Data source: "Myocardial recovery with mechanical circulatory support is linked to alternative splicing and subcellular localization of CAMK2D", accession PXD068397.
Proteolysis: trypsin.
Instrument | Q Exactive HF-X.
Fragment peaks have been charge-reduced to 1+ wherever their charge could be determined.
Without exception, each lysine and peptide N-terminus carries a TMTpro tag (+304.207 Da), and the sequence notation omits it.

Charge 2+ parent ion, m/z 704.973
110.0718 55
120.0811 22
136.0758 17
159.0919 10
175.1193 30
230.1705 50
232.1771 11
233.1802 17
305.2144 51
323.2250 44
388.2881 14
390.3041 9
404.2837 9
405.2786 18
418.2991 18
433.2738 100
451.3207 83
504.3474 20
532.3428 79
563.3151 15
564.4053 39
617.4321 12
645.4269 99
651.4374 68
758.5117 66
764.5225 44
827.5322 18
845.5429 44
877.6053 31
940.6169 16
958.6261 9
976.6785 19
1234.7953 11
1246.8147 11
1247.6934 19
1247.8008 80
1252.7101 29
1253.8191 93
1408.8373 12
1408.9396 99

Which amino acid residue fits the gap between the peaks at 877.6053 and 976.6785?
The observed gap, 99.0732, agrees with the residue mass of valine (V), 99.0684.

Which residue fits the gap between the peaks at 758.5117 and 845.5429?
Between the peaks lies a gap of 87.0312, matching serine (S), for which the residue mass is 87.0320.

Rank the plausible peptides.
QVLLSLK
Probability: 99%
Alternatives: none

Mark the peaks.
tag ion 305.21
a1 405.28
b1 433.27
y1 451.32
a2 504.35
b2 532.34
y2 564.41
a3 617.43
b3 645.43
y3 651.44
b4 758.51
y4 764.52
b5-H2O 827.53
b5 845.54
y5 877.61
b6-H2O 940.62
b6 958.63
y6 976.68
precursor 1408.94

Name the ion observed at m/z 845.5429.
The signal at m/z 845.5429 corresponds to b5, namely the first 5 residues (QVLLS), charge 1+.

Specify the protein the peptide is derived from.
Chondroitin sulfate proteoglycan 4 (CSPG4, Q6UVK1), residues 1579 to 1585.

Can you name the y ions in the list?
y1, y2, y3, y4, y5 and y6.